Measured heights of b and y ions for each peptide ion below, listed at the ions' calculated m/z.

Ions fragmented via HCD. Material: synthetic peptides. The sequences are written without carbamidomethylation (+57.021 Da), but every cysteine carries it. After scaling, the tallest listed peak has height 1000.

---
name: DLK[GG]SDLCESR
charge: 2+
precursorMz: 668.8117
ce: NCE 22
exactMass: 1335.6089
peaks:
  175.119: 250  # y1
  229.118: 40  # b2
  262.151: 80  # y2
  391.194: 40  # y3
  471.256: 580  # b3
  551.224: 120  # y4
  554.756: 920  # y8²⁺
  558.288: 70  # b4
  611.298: 200  # y9²⁺
  664.308: 110  # y5
  673.315: 60  # b5
  779.335: 200  # y6
  786.399: 60  # b6
  866.367: 1000  # y7
  946.430: 40  # b7
  1075.472: 50  # b8
  1108.505: 110  # y8

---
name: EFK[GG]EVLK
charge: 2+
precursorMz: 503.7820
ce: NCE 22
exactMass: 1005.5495
peaks:
  147.113: 990  # y1
  260.197: 600  # y2
  277.118: 290  # b2
  359.265: 300  # y3
  365.727: 300  # y5²⁺
  439.261: 460  # y6²⁺
  488.308: 810  # y4
  519.256: 190  # b3
  648.299: 30  # b4
  730.446: 1000  # y5
  747.367: 100  # b5
  860.451: 290  # b6
  877.514: 60  # y6

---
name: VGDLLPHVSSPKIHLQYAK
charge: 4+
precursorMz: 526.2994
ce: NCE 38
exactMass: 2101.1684
peaks:
  147.113: 633  # y1
  157.097: 533  # b2
  218.150: 400  # y2
  272.124: 300  # b3
  380.211: 433  # y6²⁺
  381.213: 567  # y3
  436.753: 100  # y7²⁺
  500.801: 67  # y8²⁺
  503.284: 533  # y13³⁺
  509.272: 433  # y4
  535.635: 433  # y14³⁺
  549.327: 533  # y9²⁺
  592.843: 133  # y10²⁺
  622.356: 667  # y5
  636.359: 400  # y11²⁺
  685.893: 600  # y12²⁺
  732.404: 167  # b7
  754.423: 633  # y13²⁺
  759.415: 1000  # y6
  802.949: 833  # y14²⁺
  859.491: 33  # y15²⁺
  872.499: 400  # y7
  1000.594: 100  # y8
  1097.647: 533  # y9
  1184.679: 200  # y10
  1271.711: 567  # y11
  1370.779: 333  # y12

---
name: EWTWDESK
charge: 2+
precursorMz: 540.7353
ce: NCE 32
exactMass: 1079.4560
peaks:
  147.113: 130  # y1
  234.145: 510  # y2
  316.129: 70  # b2
  332.650: 20  # y5²⁺
  363.187: 270  # y3
  383.174: 110  # y6²⁺
  417.177: 10  # b3
  478.214: 950  # y4
  664.294: 820  # y5
  765.341: 1000  # y6
  951.421: 30  # y7

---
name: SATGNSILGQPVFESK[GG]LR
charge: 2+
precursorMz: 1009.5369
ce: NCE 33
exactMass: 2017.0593
peaks:
  159.076: 20  # b2
  175.119: 40  # y1
  260.124: 20  # b3
  288.203: 20  # y2
  431.188: 30  # b5
  518.221: 50  # b6
  530.341: 20  # y3
  617.373: 110  # y4
  631.305: 30  # b7
  744.389: 20  # b8
  746.416: 60  # y5
  893.484: 130  # y6
  929.469: 10  # b10
  992.552: 30  # y7
  1089.605: 1000  # y8
  1217.664: 130  # y9
  1274.685: 690  # y10
  1387.769: 490  # y11
  1500.853: 80  # y12
  1587.885: 70  # y13

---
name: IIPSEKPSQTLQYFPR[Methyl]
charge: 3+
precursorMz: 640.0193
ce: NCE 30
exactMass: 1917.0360
peaks:
  189.135: 20  # y1
  227.175: 190  # b2
  286.187: 90  # y2
  362.692: 20  # y5²⁺
  433.256: 120  # y3
  596.319: 310  # y4
  625.830: 70  # y10²⁺
  689.878: 120  # y11²⁺
  724.378: 350  # y5
  754.399: 80  # y12²⁺
  797.915: 160  # y13²⁺
  837.462: 160  # y6
  846.441: 1000  # y14²⁺
  938.509: 80  # y7
  1066.568: 20  # y8
  1153.600: 30  # y9
  1250.653: 470  # y10

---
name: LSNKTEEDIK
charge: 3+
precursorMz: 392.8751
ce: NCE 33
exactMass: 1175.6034
peaks:
  147.113: 780  # y1
  201.123: 100  # b2
  260.197: 1000  # y2
  375.224: 80  # y3
  431.729: 70  # y7²⁺
  488.751: 50  # y8²⁺
  504.266: 100  # y4
  532.267: 120  # y9²⁺
  633.309: 140  # y5
  673.352: 50  # b6
  734.357: 450  # y6
  862.452: 130  # y7
  917.421: 20  # b8

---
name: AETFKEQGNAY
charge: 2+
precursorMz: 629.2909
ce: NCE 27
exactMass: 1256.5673
peaks:
  182.081: 890  # y1
  201.087: 1000  # b2
  253.118: 640  # y2
  302.135: 340  # b3
  367.161: 50  # y3
  424.183: 60  # y4
  449.203: 50  # b4
  503.235: 420  # b9²⁺
  529.251: 230  # y9²⁺
  538.754: 770  # b10²⁺
  552.241: 60  # y5
  577.298: 40  # b5
  681.284: 60  # y6
  706.341: 110  # b6
  809.379: 340  # y7
  834.399: 310  # b7
  891.421: 170  # b8
  956.447: 370  # y8
  1005.464: 470  # b9
  1057.495: 770  # y9
  1076.501: 440  # b10

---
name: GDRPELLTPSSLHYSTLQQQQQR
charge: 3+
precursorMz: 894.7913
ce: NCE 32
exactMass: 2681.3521
peaks:
  175.119: 146  # y1
  303.178: 91  # y2
  329.157: 200  # b3
  431.236: 109  # y3
  441.738: 73  # b8²⁺
  533.780: 18  # b10²⁺
  555.252: 73  # b5
  559.295: 236  # y4
  577.296: 36  # b11²⁺
  633.838: 36  # b12²⁺
  668.336: 73  # b6
  687.353: 273  # y5
  702.367: 618  # b13²⁺
  708.853: 418  # y11²⁺
  765.395: 36  # y12²⁺
  781.420: 182  # b7
  783.899: 345  # b14²⁺
  808.911: 18  # y13²⁺
  815.412: 418  # y6
  827.415: 236  # b15²⁺
  877.939: 73  # b16²⁺
  882.468: 455  # b8
  900.953: 164  # y15²⁺
  928.496: 255  # y7
  934.481: 55  # b17²⁺
  951.477: 55  # y16²⁺
  998.510: 91  # b18²⁺
  1008.019: 18  # y17²⁺
  1029.544: 345  # y8
  1062.540: 36  # b19²⁺
  1064.561: 36  # y18²⁺
  1066.553: 73  # b10
  1116.576: 1000  # y9
  1153.585: 218  # b11
  1177.609: 55  # y20²⁺
  1266.669: 746  # b12
  1279.639: 854  # y10
  1403.728: 55  # b13
  1416.698: 182  # y11
  1800.899: 36  # y15

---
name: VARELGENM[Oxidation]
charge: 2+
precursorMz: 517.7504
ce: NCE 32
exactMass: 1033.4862
peaks:
  166.053: 950  # y1
  171.113: 20  # b2
  280.096: 430  # y2
  313.685: 40  # b6²⁺
  327.214: 150  # b3
  378.206: 40  # b7²⁺
  456.257: 880  # b4
  466.160: 60  # y4
  569.341: 790  # b5
  579.244: 40  # y5
  626.362: 580  # b6
  755.405: 1000  # b7
  869.448: 510  # b8

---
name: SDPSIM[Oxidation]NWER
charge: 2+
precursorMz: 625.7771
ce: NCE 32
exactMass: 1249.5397
peaks:
  175.119: 70  # y1
  203.066: 70  # b2
  304.162: 40  # y2
  376.163: 10  # y5²⁺
  387.151: 10  # b4
  432.705: 20  # y6²⁺
  476.221: 10  # y7²⁺
  490.241: 40  # y3
  524.748: 1000  # y8²⁺
  604.284: 110  # y4
  751.319: 200  # y5
  864.403: 130  # y6
  951.435: 220  # y7
  1048.488: 130  # y8

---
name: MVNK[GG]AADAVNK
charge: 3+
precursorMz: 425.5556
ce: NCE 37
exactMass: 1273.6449
peaks:
  147.113: 240  # y1
  216.134: 10  # y4²⁺
  231.116: 260  # b2
  261.156: 1000  # y2
  294.152: 10  # b4²⁺
  329.671: 10  # b5²⁺
  345.159: 80  # b3
  360.224: 250  # y3
  365.189: 10  # b6²⁺
  431.261: 350  # y4
  465.754: 20  # y8²⁺
  546.288: 310  # y5
  587.297: 20  # b4
  617.325: 310  # y6
  658.334: 20  # b5
  688.362: 310  # y7
  930.500: 20  # y8